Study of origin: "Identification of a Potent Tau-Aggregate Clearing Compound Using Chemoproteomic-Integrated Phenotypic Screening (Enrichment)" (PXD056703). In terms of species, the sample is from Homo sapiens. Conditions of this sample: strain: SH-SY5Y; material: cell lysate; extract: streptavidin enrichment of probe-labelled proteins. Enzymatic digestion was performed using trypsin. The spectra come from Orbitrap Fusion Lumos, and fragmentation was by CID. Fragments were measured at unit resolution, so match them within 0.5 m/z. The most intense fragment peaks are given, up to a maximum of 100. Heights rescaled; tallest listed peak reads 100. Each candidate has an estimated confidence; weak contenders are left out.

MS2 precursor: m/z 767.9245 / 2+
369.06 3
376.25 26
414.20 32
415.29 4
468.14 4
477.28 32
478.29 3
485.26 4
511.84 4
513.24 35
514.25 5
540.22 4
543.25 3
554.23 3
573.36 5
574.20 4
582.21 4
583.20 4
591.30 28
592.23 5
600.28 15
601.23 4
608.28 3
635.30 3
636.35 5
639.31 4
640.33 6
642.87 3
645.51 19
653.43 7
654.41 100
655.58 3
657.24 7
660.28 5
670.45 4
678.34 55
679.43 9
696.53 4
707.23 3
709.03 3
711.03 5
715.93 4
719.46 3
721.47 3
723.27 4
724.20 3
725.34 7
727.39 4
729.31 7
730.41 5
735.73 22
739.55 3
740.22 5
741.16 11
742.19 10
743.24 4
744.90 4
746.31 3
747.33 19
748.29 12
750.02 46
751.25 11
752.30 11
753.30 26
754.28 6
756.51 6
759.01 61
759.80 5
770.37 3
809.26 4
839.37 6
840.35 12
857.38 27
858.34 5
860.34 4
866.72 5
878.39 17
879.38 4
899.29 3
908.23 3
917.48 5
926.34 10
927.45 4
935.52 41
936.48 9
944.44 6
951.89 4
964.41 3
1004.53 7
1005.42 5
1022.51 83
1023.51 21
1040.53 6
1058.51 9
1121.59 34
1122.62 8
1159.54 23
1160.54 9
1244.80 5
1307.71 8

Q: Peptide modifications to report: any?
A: Yes, specifically a TMT 6/10/11-plex tag on K12.

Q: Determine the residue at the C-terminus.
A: Lysine, written K.

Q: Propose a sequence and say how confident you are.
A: NIWVSGLSSNTK[+229.1629]
Match probability: 99%
Other contenders: nothing close

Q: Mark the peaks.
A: 376.25 -> y1, 477.28 -> y2, 591.30 -> y3, 678.34 -> y4, 878.39 -> y6, 935.52 -> y7, 1022.51 -> y8, 1121.59 -> y9, 1307.71 -> y10, 654.41 -> y10++, 414.20 -> b3, 513.24 -> b4, 600.28 -> b5, 657.24 -> b6, 770.37 -> b7, 857.38 -> b8, 944.44 -> b9, 1058.51 -> b10, 1159.54 -> b11, 573.36 -> y3-H2O, 747.33 -> y5-H2O, 917.48 -> y7-H2O, 1004.53 -> y8-H2O, 645.51 -> y10-H2O++, 582.21 -> b5-H2O, 639.31 -> b6-H2O, 640.33 -> b6-NH3, 752.30 -> b7-H2O, 753.30 -> b7-NH3, 839.37 -> b8-H2O, 840.35 -> b8-NH3, 926.34 -> b9-H2O, 1040.53 -> b10-H2O, 485.26 -> a4, 759.01 -> parent-H2O++, 415.29 -> b3 isotope, 478.29 -> y2 isotope, 514.25 -> b4 isotope, 592.23 -> y3 isotope, 601.23 -> b5 isotope, 679.43 -> y4 isotope, 754.28 -> b7-NH3 isotope, 858.34 -> b8 isotope, 879.38 -> y6 isotope, 936.48 -> y7 isotope, 1023.51 -> y8 isotope, 1122.62 -> y9 isotope, 1160.54 -> b11 isotope

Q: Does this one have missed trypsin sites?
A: No.

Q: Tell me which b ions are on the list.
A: b3, b4, b5, b6, b7, b8, b9, b10 and b11.

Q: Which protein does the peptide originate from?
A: SAFB-like transcription modulator (SLTM, Q9NWH9), residues 385 to 396.